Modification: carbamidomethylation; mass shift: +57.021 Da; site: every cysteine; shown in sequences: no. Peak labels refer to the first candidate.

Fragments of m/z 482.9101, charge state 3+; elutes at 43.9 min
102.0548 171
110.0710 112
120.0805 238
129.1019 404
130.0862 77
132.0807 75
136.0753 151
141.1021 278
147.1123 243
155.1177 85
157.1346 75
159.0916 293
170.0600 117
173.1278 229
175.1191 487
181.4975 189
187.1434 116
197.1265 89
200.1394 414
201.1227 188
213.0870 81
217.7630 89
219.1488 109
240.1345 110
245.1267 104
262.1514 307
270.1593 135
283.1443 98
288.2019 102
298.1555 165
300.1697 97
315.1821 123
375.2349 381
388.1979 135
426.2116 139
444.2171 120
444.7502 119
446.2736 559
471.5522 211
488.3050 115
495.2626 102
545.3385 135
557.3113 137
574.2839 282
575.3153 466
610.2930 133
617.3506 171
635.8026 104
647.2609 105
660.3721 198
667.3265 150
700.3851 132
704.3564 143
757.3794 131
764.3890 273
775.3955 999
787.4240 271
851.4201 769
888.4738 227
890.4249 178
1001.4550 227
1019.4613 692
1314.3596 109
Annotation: 775.3955 y7, 1019.4613 y9, 446.2736 y4, 175.1191 y1, 575.3153 y5, 375.2349 y3, 262.1514 y2, 159.0916 imm W, 574.2839 y10(2+), 1001.4550 b8, 890.4249 y8, 102.0548 imm E, 667.3265 y11(2+), 704.3564 y6, 557.3113 b4, 388.1979 y7(2+), 757.3794 y7-H2O, 315.1821 int WK, 245.1267 y2-NH3, 300.1697 b2
Assignment: IWKEDAEEALSR [fairly confident]
Calculated monoisotopic mass: 1445.7151 Da
Error: -4.5 ppm
Matched intensity: 45%
Bonds covered: 11 of 11
Measured neutral mass: 1445.708 Da
Another precursor seems to contribute: LSM(ox)EDLLK/2 at m/z 482.76, with 147.1123 y1, 201.1227 b2, 488.3050 y4, 617.3506 y5, 764.3890 y6, 851.4201 y7

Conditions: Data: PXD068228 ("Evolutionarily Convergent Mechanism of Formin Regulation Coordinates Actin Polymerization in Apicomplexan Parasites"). Sampled organism(s): Toxoplasma gondii ME49. The sample: strain: ME49; extract: in-gel tryptic digest. Enzyme used for proteolysis: trypsin. Mass spectrometer used: Orbitrap Eclipse.